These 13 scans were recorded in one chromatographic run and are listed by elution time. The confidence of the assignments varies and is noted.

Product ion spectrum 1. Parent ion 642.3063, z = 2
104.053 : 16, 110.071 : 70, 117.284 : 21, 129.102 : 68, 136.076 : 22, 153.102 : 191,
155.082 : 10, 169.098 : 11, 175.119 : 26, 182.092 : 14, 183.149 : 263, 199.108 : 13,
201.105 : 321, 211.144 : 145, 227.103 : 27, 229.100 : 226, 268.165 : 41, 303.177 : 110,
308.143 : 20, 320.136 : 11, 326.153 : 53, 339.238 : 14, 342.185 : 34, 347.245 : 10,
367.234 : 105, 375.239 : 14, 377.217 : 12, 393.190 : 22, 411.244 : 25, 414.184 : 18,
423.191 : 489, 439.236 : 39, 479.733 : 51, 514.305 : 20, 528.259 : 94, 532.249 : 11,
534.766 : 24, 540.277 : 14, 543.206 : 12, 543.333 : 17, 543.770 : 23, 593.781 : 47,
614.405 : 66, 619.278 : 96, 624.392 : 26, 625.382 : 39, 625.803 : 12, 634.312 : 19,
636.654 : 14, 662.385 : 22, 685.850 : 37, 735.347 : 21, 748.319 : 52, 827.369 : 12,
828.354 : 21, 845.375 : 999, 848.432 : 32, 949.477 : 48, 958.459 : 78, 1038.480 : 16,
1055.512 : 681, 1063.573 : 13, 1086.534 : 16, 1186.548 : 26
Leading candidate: PMPLPESNDGAR
Posterior probability: 99%
Annotated peaks:
immonium M: 104.053
y1: 175.119
int PL-CO: 183.149
int PE-CO: 199.108
a2: 201.105
int PL: 211.144
int PE: 227.103
b2: 229.100
y3: 303.177
b3-H2O: 308.143
b3: 326.153
int MPL: 342.185
a4: 411.244
y8-H2O 2+: 414.184
y8 2+: 423.191
b4: 439.236
y9 2+: 479.733
y10 2+: 528.259
y5: 532.249
int PESND: 543.206
y11 2+: 593.781
y6: 619.278
y7: 748.319
y8-H2O: 827.369
y8-NH3: 828.354
y8: 845.375
y9: 958.459
y10-NH3: 1038.480
y10: 1055.512
y11: 1186.548

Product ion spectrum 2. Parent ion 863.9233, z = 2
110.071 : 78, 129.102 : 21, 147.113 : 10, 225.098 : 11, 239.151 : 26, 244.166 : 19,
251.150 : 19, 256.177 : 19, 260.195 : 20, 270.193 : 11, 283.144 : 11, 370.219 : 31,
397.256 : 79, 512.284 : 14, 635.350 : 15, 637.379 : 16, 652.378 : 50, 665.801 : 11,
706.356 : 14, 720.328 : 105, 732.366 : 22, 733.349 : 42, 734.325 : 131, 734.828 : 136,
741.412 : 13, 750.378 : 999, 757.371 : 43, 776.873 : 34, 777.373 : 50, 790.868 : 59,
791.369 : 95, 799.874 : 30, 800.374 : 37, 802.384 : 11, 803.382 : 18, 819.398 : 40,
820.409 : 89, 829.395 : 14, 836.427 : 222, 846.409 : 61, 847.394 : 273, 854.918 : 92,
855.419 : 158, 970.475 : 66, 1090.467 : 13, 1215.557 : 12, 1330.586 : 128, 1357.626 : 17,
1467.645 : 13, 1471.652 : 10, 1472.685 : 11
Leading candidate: VRNPGLSMDC[Propionamide]ADHLK
Posterior probability: 75%
Annotated peaks:
immonium H: 110.071
y1-H2O: 129.102
y1: 147.113
b2-NH3: 239.151
b2: 256.177
y2: 260.195
b3: 370.219
y3: 397.256
y4: 512.284
b6: 637.379
b12 2+: 665.801
b13 2+: 734.325
b13 2+ iso1: 734.828
y6: 757.371
b14 2+: 790.868
b14 2+ iso1: 791.369
precursor-H2O 2+: 854.918
precursor-NH3 2+: 855.419
b9: 970.475
y9: 1090.467
b11: 1215.557
b12: 1330.586
y12: 1357.626
b13: 1467.645
y13: 1471.652

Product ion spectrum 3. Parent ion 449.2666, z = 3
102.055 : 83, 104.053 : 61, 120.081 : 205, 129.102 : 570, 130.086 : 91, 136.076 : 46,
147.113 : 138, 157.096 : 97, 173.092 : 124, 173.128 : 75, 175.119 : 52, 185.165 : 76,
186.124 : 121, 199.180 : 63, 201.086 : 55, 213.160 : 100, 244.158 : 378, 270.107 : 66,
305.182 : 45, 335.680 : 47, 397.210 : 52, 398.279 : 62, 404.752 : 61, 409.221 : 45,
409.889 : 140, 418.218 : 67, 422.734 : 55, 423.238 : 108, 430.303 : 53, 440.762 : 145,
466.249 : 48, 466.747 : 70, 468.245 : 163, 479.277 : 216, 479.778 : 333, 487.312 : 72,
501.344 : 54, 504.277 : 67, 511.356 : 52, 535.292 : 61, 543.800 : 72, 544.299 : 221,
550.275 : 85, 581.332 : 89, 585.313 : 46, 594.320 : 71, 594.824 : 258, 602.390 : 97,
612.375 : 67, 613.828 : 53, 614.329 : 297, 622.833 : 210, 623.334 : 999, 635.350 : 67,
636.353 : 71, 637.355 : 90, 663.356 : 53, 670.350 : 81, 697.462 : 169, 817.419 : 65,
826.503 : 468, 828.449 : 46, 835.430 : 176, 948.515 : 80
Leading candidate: GKVLIFT[Dehydrated]TAQSAK
Posterior probability: 50%
Alternative assignments: GKVLIFTT[Dehydrated]AQSAK, probability 40%
Annotated peaks (top candidate):
immonium F: 120.081
y1-H2O: 129.102
y1-NH3: 130.086
y1: 147.113
b2: 186.124
y3: 305.182
y7-H2O 2+: 335.680
b4: 398.279
y8 2+: 418.218
y9-NH3 2+: 466.249
y5: 504.277
b5: 511.356
y7-H2O: 670.350
y8-H2O: 817.419
y8: 835.430
y9: 948.515

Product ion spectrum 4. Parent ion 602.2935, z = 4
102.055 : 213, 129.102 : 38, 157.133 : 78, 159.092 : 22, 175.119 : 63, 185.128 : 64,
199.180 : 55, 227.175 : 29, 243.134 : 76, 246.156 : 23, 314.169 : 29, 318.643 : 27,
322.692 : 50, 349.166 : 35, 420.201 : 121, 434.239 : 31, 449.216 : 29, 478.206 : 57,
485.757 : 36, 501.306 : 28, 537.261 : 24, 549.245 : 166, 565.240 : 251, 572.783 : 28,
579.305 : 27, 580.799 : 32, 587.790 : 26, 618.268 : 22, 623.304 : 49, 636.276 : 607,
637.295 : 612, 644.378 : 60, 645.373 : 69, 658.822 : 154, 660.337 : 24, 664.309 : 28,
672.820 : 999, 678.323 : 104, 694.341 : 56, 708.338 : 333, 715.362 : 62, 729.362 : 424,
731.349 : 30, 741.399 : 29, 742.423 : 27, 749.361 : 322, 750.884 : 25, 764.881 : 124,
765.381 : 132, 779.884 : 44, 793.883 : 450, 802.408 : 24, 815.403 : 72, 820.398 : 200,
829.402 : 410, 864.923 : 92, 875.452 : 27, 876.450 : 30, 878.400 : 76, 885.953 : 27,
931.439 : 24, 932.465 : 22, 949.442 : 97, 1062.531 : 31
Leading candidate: LRAERDSAACEAALEALSEC[Propionamide]AR
Posterior probability: 75%
Annotated peaks:
immonium E: 102.055
int AL-CO: 157.133
y1: 175.119
int AL: 185.128
int LE: 243.134
y2: 246.156
int ALE: 314.169
y5 2+: 318.643
y3: 420.201
b9 2+: 485.757
b10 2+: 537.261
y4: 549.245
y5-H2O: 618.268
y5: 636.276
b12 2+: 637.295
b13-NH3 2+: 664.309
b13 2+: 672.820
b14 2+: 729.362
y6-H2O: 731.349
b6: 741.399
y6: 749.361
b15 2+: 793.883
y7: 820.398
b16 2+: 829.402
y8-H2O: 931.439
y8: 949.442
y9: 1062.531

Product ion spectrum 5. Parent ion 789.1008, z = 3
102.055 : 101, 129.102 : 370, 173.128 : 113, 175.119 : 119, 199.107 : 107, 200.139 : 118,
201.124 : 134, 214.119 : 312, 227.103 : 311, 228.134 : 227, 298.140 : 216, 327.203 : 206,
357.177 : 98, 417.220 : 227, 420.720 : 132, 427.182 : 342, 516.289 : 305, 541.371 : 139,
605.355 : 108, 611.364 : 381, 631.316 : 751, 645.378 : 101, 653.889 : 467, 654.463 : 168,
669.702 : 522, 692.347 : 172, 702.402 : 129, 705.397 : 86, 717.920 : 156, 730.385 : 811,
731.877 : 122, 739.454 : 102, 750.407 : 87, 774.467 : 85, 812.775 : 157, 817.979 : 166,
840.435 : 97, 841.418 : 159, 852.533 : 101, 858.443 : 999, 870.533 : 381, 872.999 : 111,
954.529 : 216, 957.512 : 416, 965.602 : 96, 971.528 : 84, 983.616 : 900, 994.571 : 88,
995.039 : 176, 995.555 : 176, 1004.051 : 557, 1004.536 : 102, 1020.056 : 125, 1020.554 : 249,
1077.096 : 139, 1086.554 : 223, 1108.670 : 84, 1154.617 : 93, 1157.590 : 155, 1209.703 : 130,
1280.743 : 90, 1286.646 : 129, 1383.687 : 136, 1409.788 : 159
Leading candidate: VNLMYDILHEGN[Deamidated]IIKPPKGGR
Posterior probability: 80%
Annotated peaks:
immonium E: 102.055
y1: 175.119
b2: 214.119
b3: 327.203
y6: 611.364
y13 2+: 702.402
y7: 739.454
y14-NH3 2+: 750.407
y8: 852.533
y16 2+: 872.999
y17 2+: 954.529
y18 2+: 1020.056
y18 2+ iso1: 1020.554

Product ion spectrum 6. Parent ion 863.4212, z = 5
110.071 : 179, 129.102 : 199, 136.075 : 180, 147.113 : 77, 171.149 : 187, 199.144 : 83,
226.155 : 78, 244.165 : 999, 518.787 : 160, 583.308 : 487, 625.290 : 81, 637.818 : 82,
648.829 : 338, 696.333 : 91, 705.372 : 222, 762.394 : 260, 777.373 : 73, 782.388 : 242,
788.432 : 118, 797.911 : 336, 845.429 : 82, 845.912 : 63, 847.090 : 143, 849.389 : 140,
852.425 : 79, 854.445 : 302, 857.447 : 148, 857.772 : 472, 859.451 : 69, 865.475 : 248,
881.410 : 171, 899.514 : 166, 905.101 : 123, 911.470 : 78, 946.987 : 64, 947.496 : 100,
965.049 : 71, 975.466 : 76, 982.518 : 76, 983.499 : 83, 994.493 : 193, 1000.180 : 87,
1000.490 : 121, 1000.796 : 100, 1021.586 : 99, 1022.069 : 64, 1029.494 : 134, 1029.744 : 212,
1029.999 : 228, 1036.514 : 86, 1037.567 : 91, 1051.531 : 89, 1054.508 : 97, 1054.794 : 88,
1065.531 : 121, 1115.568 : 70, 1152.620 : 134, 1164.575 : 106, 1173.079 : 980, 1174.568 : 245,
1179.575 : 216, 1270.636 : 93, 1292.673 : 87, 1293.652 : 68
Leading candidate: no peptide assigned

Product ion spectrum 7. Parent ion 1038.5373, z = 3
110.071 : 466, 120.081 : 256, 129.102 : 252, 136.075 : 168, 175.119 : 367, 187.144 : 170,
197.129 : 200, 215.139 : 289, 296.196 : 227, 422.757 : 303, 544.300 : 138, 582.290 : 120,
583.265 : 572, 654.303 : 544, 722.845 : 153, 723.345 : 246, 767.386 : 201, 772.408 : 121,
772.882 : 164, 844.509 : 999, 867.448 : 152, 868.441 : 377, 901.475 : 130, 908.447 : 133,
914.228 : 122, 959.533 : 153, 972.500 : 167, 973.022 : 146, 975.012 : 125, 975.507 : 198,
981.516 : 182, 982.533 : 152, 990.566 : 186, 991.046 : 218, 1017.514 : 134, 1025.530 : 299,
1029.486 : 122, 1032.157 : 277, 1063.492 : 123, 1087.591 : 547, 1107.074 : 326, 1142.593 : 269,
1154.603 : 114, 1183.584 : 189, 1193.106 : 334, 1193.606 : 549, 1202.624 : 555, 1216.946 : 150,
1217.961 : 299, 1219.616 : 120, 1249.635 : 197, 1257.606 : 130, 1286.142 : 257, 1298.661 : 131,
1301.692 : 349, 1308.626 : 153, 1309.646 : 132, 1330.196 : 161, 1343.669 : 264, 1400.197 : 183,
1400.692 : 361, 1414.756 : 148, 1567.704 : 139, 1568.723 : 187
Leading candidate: LTVNNGETAYTFTGTGALVDGADPMSLIKR via the M+1 peak
Posterior probability: 60%
Alternative assignments: LTVNN[Deamidated]GETAYTFTGTGALVDGADPMSLIKR, probability 30%
Annotated peaks (top candidate):
immonium F: 120.081
immonium Y: 136.075
y1: 175.119
a2: 187.144
b2-H2O: 197.129
b2: 215.139
b3-H2O: 296.196
y7 2+: 422.757
y10 2+: 544.300
b6-NH3: 582.290
y7: 844.509
y18 2+: 901.475
y8: 959.533
y19 2+: 975.012
y19 2+ iso1: 975.507
y20 2+: 1025.530
b10: 1063.492
y10: 1087.591
y21 2+: 1107.074
y22 2+: 1142.593
y23 2+: 1193.106
y23 2+ iso1: 1193.606
y11: 1202.624
y25 2+: 1286.142
y12: 1301.692
y27 2+: 1400.197
y27 2+ iso1: 1400.692
y13: 1414.756

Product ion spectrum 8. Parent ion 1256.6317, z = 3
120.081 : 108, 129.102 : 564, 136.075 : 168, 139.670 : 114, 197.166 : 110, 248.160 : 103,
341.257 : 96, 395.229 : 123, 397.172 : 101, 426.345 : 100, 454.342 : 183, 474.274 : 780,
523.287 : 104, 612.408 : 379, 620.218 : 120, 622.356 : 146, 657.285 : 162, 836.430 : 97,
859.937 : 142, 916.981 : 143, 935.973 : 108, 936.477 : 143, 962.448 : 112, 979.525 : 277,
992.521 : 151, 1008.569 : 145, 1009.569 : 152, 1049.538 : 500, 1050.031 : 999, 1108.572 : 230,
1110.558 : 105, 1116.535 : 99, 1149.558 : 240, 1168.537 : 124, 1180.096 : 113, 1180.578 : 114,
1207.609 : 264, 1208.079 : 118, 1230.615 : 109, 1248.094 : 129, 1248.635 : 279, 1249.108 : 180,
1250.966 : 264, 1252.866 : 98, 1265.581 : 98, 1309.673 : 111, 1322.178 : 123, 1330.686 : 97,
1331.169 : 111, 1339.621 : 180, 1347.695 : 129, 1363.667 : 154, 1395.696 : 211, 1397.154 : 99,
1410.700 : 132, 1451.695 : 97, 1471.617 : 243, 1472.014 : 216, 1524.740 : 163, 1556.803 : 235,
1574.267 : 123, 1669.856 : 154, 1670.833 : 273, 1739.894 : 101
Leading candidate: not identified

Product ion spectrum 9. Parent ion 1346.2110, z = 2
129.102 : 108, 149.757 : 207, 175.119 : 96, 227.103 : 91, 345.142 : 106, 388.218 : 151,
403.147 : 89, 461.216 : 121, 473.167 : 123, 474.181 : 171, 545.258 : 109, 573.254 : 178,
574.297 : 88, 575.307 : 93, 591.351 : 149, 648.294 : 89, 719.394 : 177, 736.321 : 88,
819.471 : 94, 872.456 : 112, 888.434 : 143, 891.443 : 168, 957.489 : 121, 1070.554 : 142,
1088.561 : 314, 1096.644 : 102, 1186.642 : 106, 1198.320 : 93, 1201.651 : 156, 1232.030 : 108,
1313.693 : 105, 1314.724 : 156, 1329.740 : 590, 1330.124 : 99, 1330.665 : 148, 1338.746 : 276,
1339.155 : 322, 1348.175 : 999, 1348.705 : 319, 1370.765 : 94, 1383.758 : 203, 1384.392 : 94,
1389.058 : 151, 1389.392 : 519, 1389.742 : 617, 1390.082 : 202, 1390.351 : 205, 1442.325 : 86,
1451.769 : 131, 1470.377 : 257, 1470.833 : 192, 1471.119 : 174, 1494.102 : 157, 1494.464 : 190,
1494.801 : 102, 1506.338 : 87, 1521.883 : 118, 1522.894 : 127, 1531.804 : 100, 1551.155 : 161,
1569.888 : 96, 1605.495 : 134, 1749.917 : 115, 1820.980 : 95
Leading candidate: GFQQIVQAAGSSEAASNLLVTEQLTK via the M+1 peak
Posterior probability: 60%
Alternative assignments: KLAASSSMTAEDNTRLLGVSLNWAR, probability 5%
Annotated peaks (top candidate):
y1-H2O: 129.102
b4: 461.216
b5: 574.297
y6: 719.394
b8: 872.456
y13-NH3: 1370.765

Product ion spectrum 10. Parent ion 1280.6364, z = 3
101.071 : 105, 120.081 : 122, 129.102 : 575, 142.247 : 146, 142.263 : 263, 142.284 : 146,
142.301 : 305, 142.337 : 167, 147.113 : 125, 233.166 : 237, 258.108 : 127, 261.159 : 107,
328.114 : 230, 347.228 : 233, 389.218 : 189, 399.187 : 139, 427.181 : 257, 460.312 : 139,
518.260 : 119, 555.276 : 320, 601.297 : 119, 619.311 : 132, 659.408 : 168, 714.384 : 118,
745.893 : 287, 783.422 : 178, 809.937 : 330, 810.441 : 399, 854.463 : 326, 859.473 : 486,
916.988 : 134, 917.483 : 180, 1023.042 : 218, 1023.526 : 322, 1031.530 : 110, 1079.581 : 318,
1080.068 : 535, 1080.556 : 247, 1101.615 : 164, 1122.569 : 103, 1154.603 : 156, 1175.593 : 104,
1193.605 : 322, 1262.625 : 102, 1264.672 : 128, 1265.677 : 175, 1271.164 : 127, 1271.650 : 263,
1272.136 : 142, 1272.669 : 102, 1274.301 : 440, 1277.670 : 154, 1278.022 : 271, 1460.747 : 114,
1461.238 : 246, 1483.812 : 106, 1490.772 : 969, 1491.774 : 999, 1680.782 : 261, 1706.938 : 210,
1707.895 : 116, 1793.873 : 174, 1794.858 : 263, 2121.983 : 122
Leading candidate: FIQETLADFRESGADLPDDVKPEYAEIEAQLSLK via the M+2 peak
Posterior probability: 99%
Annotated peaks:
immonium Q: 101.071
immonium F: 120.081
y1-H2O: 129.102
y1: 147.113
a2: 233.166
b2: 261.159
int PDD: 328.114
y3: 347.228
b3: 389.218
int PDDV: 427.181
y4: 460.312
b4: 518.260
int PDDVK: 555.276
b5-H2O: 601.297
b5: 619.311
y6: 659.408
b6-H2O: 714.384
y13 2+: 745.893
y14 2+: 809.937
y14 2+ iso1: 810.441
y15 2+: 859.473
y16 2+: 916.988
y16 2+ iso1: 917.483
y19 2+: 1079.581
y10: 1101.615
y11: 1264.672
y11 iso1: 1265.677
precursor-NH3 3+: 1274.301
y26 2+: 1460.747
y26 2+ iso1: 1461.238
y13: 1490.772
y13 iso1: 1491.774
b15: 1680.782
b16: 1793.873

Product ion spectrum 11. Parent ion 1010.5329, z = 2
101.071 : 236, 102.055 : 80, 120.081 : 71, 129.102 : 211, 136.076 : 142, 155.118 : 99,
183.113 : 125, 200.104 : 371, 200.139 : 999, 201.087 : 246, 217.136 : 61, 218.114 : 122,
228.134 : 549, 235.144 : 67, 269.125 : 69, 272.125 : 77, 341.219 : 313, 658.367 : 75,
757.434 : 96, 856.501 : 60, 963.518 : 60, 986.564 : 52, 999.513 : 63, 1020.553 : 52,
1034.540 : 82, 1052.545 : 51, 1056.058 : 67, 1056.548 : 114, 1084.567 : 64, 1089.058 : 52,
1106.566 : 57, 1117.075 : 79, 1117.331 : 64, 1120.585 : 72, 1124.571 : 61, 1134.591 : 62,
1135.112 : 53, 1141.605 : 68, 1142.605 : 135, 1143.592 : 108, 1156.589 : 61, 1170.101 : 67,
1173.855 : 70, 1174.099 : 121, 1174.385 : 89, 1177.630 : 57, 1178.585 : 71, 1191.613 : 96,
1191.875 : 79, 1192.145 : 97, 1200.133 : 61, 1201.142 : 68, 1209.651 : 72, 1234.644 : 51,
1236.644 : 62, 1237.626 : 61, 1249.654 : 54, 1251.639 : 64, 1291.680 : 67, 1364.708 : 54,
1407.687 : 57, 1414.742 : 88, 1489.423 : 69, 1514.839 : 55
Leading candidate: TKDPSKAEAAAALYQDALR via the M+1 peak
Posterior probability: 25%
Alternative assignments: KSGEGVLVQEFAPVSMVSR, probability 5%
Annotated peaks (top candidate):
immonium Q: 101.071
immonium E: 102.055
immonium Y: 136.076
b10: 999.513
y9: 1020.553
b11-H2O: 1052.545
b12-NH3: 1124.571
b12: 1141.605
b12 iso1: 1142.605
b13-H2O: 1236.644
b13-NH3: 1237.626
y12: 1291.680

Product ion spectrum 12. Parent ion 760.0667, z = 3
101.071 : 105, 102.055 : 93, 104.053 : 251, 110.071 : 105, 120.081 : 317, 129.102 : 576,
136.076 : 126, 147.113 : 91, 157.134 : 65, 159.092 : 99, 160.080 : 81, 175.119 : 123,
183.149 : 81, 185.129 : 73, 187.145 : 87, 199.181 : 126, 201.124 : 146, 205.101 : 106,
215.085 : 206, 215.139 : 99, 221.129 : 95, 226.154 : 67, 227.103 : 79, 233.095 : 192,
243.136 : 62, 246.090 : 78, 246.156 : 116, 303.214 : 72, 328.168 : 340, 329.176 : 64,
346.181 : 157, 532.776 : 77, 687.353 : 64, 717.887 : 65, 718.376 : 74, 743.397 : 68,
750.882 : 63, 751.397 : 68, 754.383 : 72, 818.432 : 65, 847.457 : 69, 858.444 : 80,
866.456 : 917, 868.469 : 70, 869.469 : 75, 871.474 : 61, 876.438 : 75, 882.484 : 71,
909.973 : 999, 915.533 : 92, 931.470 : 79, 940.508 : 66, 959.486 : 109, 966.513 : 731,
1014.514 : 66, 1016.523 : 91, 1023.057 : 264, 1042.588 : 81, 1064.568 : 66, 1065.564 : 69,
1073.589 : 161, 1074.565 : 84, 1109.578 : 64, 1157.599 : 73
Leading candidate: MTIISPSLLAADFSRIGEEAR via the M+1 peak
Posterior probability: 90%
Annotated peaks:
immonium E: 102.055
immonium M: 104.053
immonium F: 120.081
int LA-CO: 157.134
y1: 175.119
int LA: 185.129
int TI-CO: 187.145
int IS: 201.124
a2: 205.101
b2-H2O: 215.085
int TI: 215.139
b2: 233.095
y2: 246.156
b3-H2O: 328.168
b3: 346.181
y9 2+: 532.776
y16 2+: 866.456
y17 2+: 909.973
y18 2+: 966.513
b19 2+: 1016.523
y19 2+: 1023.057
y20 2+: 1073.589

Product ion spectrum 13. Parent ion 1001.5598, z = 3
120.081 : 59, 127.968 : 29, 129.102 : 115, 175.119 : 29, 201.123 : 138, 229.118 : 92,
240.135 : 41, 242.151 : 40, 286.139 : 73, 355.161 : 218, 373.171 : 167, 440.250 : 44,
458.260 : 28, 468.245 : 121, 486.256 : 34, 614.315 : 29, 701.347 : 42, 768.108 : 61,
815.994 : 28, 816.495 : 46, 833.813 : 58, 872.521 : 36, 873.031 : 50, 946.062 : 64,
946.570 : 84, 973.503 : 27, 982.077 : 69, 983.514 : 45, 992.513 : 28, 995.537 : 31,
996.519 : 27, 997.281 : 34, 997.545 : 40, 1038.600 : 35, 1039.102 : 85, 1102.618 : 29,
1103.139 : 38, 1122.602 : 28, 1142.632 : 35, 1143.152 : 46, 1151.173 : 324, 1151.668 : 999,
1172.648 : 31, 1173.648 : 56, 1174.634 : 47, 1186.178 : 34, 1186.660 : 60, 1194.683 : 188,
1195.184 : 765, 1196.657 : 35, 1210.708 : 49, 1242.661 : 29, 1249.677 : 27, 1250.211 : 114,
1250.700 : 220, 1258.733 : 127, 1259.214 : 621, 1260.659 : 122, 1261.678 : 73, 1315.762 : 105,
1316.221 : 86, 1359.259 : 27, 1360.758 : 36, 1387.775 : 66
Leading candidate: DLGSIQSPQNAFLLN[Deamidated]LGLETLHLRVPR
Posterior probability: 65%
Annotated peaks:
immonium F: 120.081
y1: 175.119
a2: 201.123
b2: 229.118
int IQ: 242.151
b3: 286.139
b4-H2O: 355.161
b4: 373.171
a5: 458.260
b5-H2O: 468.245
b5: 486.256
b6: 614.315
b7: 701.347
y14 2+: 816.495
y15 2+: 873.031
y16 2+: 946.570
y17 2+: 982.077
precursor-H2O 3+: 995.537
y18 2+: 1039.102
y19 2+: 1103.139
y20-H2O 2+: 1142.632
y20-NH3 2+: 1143.152
y20 2+: 1151.668
y21-H2O 2+: 1186.178
y21-NH3 2+: 1186.660
y21 2+: 1195.184
y22-H2O 2+: 1250.211
y22-NH3 2+: 1250.700
y22 2+: 1259.214
y23 2+: 1315.762
y24 2+: 1359.259
y25 2+: 1387.775

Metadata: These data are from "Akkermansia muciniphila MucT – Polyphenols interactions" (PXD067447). The biological source of the sample is Akkermansia muciniphila ATCC BAA-835. The protease used was trypsin. Spectra were recorded on Orbitrap Exploris 480 using HCD fragmentation.